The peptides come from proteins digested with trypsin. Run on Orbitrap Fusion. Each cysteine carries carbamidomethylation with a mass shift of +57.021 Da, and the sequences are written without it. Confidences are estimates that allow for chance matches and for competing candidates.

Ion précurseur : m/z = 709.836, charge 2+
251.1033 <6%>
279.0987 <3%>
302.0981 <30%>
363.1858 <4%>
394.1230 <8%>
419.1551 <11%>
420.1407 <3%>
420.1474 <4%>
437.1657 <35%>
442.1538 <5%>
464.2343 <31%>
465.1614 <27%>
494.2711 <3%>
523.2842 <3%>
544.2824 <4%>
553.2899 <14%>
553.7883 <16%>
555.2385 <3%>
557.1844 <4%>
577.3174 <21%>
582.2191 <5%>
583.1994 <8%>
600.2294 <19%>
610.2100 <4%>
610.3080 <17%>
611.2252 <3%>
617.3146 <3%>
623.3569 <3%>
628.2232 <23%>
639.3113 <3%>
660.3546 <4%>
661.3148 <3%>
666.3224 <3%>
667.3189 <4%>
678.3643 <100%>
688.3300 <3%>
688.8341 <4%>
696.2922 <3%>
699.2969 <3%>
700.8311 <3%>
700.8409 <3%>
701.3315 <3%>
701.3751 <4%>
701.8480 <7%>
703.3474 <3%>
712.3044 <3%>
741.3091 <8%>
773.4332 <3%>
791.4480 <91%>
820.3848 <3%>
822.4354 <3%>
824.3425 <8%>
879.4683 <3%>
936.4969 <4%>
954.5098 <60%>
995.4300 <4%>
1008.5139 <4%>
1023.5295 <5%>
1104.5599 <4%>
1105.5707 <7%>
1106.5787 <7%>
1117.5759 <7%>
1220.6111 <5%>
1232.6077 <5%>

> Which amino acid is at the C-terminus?
Lysine [K].

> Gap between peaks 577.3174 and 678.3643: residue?
The observed gap, 101.0469, agrees with the residue mass of threonine (T), 101.0477.

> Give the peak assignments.
251.1033 int(DY-CO); 279.0987 int(DY); 302.0981 b3; 363.1858 y3; 394.1230 int(DDY); 437.1657 a4; 464.2343 y4; 465.1614 b4; 557.1844 int(DDYY); 577.3174 y5; 600.2294 a5; 610.2100 b5-H2O; 628.2232 b5; 660.3546 y6-H2O; 678.3643 y6; 700.8311 parent-H2O^2; 701.3315 parent-H2O^2+i; 741.3091 b6; 773.4332 y7-H2O; 791.4480 y7; 824.3425 b7-H2O; 936.4969 y8-H2O; 954.5098 y8; 1117.5759 y9; 1232.6077 y10

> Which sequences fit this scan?
ADDYYITITESK, probability 0.99